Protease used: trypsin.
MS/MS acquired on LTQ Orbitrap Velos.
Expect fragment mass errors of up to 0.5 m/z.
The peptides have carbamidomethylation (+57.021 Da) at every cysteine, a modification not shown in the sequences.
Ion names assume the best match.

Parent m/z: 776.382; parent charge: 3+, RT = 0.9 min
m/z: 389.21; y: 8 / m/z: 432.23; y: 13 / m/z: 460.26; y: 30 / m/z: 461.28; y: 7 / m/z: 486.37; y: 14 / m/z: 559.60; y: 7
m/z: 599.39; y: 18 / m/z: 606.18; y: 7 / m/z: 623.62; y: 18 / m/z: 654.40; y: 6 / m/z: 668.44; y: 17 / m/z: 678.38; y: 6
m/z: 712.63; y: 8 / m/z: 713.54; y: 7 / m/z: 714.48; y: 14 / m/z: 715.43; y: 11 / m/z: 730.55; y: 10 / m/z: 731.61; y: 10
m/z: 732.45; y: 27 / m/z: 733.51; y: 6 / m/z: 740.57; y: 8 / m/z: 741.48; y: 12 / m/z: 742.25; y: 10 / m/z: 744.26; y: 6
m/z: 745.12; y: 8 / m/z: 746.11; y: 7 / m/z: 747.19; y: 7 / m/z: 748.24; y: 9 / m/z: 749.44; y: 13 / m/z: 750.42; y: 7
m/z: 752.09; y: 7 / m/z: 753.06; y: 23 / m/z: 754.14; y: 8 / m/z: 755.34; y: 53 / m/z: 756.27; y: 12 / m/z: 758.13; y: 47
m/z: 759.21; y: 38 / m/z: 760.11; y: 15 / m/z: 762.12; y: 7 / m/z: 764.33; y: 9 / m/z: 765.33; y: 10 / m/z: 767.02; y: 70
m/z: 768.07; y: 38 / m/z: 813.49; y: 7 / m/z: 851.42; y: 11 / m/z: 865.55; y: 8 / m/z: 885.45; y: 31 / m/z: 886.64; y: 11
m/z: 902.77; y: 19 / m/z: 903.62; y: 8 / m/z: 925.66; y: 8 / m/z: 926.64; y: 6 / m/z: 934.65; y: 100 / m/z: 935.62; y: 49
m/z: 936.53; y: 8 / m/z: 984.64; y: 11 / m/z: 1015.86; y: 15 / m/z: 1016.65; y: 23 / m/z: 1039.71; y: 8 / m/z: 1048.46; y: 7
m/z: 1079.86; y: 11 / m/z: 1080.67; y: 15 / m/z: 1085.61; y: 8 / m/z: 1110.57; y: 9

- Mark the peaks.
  {"y17++": 934.65, "y14++": 758.13, "b5+": 460.26, "y21+++": 753.06, "y17+++": 623.62, "y5+": 599.39, "b7-NH3+": 668.44, "y6+ or y13++": 714.48, "y4+": 486.37, "a5+": 432.23, "y7+": 851.42, "y10+": 1110.57, "y3+": 389.21, "y17-H2O++": 925.66, "y9+": 1039.71, "b8+": 813.49, "b5+ M+1": 461.28}

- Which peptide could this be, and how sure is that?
    APGAYPQQSM(+15.99)AVASTHDLPTLR (very high)

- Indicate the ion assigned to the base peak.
  You are looking at y17++ at m/z 934.65, which corresponds to the last 17 residues (PQQSMAVASTHDLPTLR), charge 2+.

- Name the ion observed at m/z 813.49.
  What appears at m/z 813.49 is b8+, namely the first 8 residues (APGAYPQQ), charge 1+.